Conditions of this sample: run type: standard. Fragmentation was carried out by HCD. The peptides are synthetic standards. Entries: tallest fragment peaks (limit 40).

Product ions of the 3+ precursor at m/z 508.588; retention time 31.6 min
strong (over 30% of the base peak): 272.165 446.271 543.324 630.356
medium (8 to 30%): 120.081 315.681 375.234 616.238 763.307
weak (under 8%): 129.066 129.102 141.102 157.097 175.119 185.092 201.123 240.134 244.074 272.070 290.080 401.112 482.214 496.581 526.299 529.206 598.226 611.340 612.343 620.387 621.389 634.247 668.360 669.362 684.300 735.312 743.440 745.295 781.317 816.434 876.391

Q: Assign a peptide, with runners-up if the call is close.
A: EC[+57.0215]EKSFISPASIR
Posterior probability: 0.99

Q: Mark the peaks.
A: {"175.119": "y1", "375.234": "y3", "446.271": "y4", "543.324": "y5", "272.165": "y5++", "630.356": "y6", "315.681": "y6++", "743.440": "y7", "290.080": "b2", "634.247": "b5", "781.317": "b6", "526.299": "y5-NH3", "612.343": "y6-H2O", "272.070": "b2-H2O", "401.112": "b3-H2O", "529.206": "b4-H2O", "616.238": "b5-H2O", "763.307": "b6-H2O", "876.391": "b7-H2O", "482.214": "b8-H2O++", "157.097": "int. SP-CO", "185.092": "int. SP", "201.123": "int. IS", "120.081": "imm. F"}

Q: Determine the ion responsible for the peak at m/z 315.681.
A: The ion y6++ accounts for m/z 315.681: the last 6 residues (SPASIR), charge 2+.

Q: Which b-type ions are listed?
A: b2, b5 and b6.

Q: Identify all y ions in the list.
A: y1, y3, y4, y5, y6 and y7.